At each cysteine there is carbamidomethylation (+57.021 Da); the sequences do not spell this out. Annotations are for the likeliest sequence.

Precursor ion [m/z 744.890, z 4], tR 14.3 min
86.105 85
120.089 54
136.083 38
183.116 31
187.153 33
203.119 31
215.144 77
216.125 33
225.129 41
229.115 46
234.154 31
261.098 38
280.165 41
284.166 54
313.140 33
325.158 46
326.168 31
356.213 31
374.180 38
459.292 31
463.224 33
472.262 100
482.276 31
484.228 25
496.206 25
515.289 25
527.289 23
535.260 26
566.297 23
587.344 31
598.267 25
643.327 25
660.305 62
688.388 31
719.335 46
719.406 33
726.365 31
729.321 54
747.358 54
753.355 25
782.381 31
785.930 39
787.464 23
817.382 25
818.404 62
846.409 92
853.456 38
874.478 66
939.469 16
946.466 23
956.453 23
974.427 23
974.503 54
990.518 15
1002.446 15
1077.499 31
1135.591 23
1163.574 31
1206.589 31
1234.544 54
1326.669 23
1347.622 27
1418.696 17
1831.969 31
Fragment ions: b_7^2 = 374.180; y_4 = 459.292; b_4 = 472.262; y_5 = 587.344; b_6 = 660.305; y_6 = 688.388; b_7-H2O = 729.321; b_7 = 747.358; y_7 = 787.464; a_8 = 818.404; b_8 = 846.409; y_8 = 874.478; a_9 = 946.466; b_9-H2O = 956.453; b_9 = 974.503; b_11 = 1234.544; b_12 = 1347.622
Leading candidate: IRSDMGSVQMELVTTINNISVTQVNVK
Confidence: probable
Explained intensity: 35%
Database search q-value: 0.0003
Source protein: Flagellin B (flaB, Q07911)
Residues: 441-467
Taxon: Helicobacter pylori
Neutral mass: 2975.531 Da
Order not fixed by the main ion series: I1-D4, M5-G6, M10-E11, V13-I19, V24-K27

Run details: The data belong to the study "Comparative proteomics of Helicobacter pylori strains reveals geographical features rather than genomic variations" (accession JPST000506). Recorded for this sample: organism: Helicobacter pylori. The proteins were cleaved with trypsin.